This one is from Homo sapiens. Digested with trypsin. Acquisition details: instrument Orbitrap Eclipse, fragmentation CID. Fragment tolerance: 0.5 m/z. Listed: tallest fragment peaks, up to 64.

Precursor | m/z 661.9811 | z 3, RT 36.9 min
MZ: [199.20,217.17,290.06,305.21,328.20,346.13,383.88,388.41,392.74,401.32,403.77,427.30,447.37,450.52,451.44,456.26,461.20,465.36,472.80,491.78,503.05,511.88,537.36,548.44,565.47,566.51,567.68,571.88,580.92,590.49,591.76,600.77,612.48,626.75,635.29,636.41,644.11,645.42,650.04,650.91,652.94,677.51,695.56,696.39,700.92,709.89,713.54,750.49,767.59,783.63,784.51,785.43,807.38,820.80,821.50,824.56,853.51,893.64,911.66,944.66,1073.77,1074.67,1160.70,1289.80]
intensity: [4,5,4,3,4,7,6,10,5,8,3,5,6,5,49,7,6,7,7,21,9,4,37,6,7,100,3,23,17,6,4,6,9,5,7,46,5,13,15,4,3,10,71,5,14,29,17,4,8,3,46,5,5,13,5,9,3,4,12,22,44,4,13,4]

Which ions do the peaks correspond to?
451.44 is y1+ +K(+304.21), 566.51 is y2+ +D, 695.56 is y3+ +E, 824.56 is y4+ +E, 911.66 is y5+ +S, 636.41 is y8++ +AC(+57.02)E, 465.36 is b1+ +(+304.21)-C(+57.02), 612.48 is b2+ +F, 713.54 is b3+ +T, 784.51 is b4+ +A, 944.66 is b5+ +C(+57.02), 472.80 is b5++, 1073.77 is b6+ +E, 537.36 is b6++, 1160.70 is b7+ +S, 580.92 is b7++, 1289.80 is b8+ +E, 645.42 is b8++, 709.89 is b9++ +E, 548.44 is y2-H2O+, 677.51 is y3-H2O+, 893.64 is y5-H2O+, 447.37 is y5-H2O++, 511.88 is y6-H2O++, 571.88 is b7-H2O++, 700.92 is b9-H2O++, 567.68 is y2+ 13C, 696.39 is y3+ 13C, 785.43 is b4+ 13C, 1074.67 is b6+ 13C

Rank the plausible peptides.
(+304.21)-C(+57.02)FTAC(+57.02)ESEEDK(+304.21) - almost certain

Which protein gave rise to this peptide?
Leukocyte receptor cluster member 8 (LENG8, Q96PV6), residues 300 to 310.